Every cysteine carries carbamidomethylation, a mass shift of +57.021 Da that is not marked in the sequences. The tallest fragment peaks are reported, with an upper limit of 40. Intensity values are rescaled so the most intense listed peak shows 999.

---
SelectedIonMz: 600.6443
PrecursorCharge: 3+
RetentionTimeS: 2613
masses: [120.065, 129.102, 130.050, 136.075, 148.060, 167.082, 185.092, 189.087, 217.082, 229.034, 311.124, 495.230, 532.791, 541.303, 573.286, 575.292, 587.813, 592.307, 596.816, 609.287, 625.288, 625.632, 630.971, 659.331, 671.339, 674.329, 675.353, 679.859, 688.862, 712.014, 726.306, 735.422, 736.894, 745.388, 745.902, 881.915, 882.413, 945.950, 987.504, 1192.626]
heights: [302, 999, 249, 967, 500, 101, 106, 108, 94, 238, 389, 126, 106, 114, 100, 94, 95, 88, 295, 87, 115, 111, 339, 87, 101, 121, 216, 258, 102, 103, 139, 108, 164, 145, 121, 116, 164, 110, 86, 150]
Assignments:
y1	148.06
y2	311.12
b2++	129.10
b10++	532.79
b11	1192.63
b11++	596.82
b13++	688.86
y1-H2O	130.05
b11-H2O++	587.81
b13-H2O++	679.86
b14-NH3++	736.89
int. PS-H2O	167.08
int. PS	185.09
imm Y	136.08
Top candidate: KKPLPGNAEEQPSLYE [high, 90%]
Elemental formula: C80H126N20O27 | Precursor error: +0.5 ppm | Cleavages seen: 6 of 15 | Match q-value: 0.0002 | Protein: Novel acetylcholine receptor chaperone (TMEM35A, Q53FP2) | Species: Homo sapiens | Neutral mass: 1798.911 Da

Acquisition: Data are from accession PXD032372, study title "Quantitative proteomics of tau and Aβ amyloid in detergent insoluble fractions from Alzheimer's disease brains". The sample was prepared from Homo sapiens. Sample conditions: material: frontal cortex; clinical group: Alzheimer's disease. The proteins underwent Lys-N digestion. The instrument was Orbitrap Eclipse, and the fragmentation method was HCD.